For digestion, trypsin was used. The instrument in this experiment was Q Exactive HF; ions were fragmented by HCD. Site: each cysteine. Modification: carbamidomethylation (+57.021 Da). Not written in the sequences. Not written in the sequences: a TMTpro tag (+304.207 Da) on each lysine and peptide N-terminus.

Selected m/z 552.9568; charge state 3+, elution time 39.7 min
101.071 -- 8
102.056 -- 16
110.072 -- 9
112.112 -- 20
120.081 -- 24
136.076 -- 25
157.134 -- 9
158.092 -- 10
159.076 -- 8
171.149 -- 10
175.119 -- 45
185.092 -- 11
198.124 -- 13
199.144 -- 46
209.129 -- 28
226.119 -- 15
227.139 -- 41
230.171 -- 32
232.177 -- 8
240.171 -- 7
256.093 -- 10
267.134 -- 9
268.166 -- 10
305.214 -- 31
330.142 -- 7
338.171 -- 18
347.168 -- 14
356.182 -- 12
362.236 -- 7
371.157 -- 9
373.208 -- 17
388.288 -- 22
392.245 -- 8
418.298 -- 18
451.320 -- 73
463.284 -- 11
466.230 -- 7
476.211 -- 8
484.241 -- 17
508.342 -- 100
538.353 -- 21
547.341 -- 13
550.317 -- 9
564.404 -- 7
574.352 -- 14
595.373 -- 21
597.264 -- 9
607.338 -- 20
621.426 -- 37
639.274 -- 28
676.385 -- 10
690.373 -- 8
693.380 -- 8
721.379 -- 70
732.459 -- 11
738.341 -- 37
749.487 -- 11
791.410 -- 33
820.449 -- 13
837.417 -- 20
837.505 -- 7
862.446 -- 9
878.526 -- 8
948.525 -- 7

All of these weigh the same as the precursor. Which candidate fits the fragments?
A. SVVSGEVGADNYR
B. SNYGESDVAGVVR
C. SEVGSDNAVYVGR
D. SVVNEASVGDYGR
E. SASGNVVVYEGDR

SASGNVVVYEGDR, candidate E. Matches (b and y ions) = 2 for A, 2 for B, 2 for C, 2 for D and 12 for E.

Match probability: 0.99
Labelled peaks: y(1) at 175.119, y(3) at 347.168, y(4) at 476.211, y(5) at 639.274, y(6) at 738.341, y(7) at 837.417, b(1) at 392.245, b(2) at 463.284, b(3) at 550.317, b(4) at 607.338, b(5) at 721.379, b(6) at 820.449, y(1)-NH3 at 158.092, y(3)-NH3 at 330.142, Imm-E at 102.056, Imm-Y at 136.076, whole tag at 305.214